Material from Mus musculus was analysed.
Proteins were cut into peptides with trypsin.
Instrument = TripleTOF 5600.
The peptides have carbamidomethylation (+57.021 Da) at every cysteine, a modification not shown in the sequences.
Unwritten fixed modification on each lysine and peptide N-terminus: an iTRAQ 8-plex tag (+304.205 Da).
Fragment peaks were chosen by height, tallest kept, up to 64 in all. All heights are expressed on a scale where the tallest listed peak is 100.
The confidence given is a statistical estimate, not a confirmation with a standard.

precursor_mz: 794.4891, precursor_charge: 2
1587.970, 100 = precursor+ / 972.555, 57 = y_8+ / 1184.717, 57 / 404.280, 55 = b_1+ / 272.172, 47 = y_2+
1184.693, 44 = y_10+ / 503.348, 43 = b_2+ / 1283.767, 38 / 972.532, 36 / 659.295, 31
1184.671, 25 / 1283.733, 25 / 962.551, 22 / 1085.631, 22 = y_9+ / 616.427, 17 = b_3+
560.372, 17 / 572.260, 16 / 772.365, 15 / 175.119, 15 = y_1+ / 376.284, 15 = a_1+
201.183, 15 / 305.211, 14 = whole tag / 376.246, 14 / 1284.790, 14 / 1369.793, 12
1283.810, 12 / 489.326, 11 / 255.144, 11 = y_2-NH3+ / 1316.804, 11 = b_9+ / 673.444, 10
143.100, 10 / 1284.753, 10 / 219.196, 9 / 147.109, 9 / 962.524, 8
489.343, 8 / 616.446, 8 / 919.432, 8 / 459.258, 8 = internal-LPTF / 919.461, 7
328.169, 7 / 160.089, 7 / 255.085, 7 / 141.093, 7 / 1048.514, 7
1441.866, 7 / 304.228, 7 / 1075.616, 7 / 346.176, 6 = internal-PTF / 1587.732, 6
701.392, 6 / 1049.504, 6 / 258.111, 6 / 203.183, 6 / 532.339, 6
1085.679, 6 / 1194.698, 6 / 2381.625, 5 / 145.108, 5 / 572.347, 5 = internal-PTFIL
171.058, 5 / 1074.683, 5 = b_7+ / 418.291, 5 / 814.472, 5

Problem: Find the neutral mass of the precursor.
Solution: 1586.964 Da, from (m/z − 1.00728) × 2.

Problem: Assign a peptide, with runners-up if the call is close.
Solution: VVLPTFILEPR (almost certain, 99%)

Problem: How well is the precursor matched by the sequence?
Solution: Compared with the calculated m/z (794.4924), the error amounts to -4.2 ppm.

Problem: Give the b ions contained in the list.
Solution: b1, b2, b3, b7 and b9.

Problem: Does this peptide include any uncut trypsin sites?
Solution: Count: 0.